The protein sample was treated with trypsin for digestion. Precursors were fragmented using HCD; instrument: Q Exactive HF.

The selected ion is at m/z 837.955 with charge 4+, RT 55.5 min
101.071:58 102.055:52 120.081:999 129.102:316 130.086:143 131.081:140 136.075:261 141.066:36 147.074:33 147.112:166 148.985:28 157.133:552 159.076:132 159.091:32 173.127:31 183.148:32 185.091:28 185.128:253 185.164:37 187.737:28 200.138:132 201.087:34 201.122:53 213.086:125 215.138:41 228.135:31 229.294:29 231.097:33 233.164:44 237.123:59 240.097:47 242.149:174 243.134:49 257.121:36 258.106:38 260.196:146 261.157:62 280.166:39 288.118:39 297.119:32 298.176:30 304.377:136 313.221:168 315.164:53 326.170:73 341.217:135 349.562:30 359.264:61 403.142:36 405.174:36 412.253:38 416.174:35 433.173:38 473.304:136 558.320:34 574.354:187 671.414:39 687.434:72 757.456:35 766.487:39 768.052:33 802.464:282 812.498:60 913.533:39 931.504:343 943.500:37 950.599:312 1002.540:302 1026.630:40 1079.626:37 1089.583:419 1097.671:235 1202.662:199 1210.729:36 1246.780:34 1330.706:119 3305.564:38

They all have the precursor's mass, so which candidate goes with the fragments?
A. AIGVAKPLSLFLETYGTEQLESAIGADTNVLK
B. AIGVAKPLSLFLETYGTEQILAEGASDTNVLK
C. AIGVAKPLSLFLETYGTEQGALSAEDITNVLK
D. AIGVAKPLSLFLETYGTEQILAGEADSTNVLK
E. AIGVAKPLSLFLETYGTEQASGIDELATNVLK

Candidate C, AIGVAKPLSLFLETYGTEQGALSAEDITNVLK. Tally of matched b and y ions: 13 for A, 13 for B, 18 for C, 13 for D and 15 for E.

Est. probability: 99%
Peak labels: y1 at 147.112, y2 at 260.196, y3 at 359.264, y4 at 473.304, y5 at 574.354, y6 at 687.434, y7 at 802.464, y8 at 931.504, y9 at 1002.540, y10 at 1089.583, y11 at 1202.662, y13 at 1330.706, b2 at 185.128, b3 at 242.149, b4 at 341.217, b5 at 412.253, b10 at 950.599, b11 at 1097.671, y1-18 at 129.102, y1-17 at 130.086, a2 at 157.133, a4 at 313.221, int(GT-28) at 131.081, int(GT-18) at 141.066, int(GT) at 159.076, int(LS-28) at 173.127, int(AK) at 200.138, int(AE) at 201.087, int(LS) at 201.122, int(ET-18) at 213.086, int(IT) at 215.138, int(GVA) at 228.135, int(ET) at 231.097, int(LF-28) at 233.164, int(EQ-18) at 240.097, int(LE) at 243.134, int(QGA) at 257.121, int(EQ) at 258.106, int(LF) at 261.157, int(PLS-18) at 280.166, int(GTE) at 288.118, int(PLS) at 298.176, int(TNV) at 315.164, int(SAED) at 403.142, int(GTEQ) at 416.174, int(PLSLFL) at 671.414, immonium Q at 101.071, immonium E at 102.055, immonium F at 120.081, immonium Y at 136.075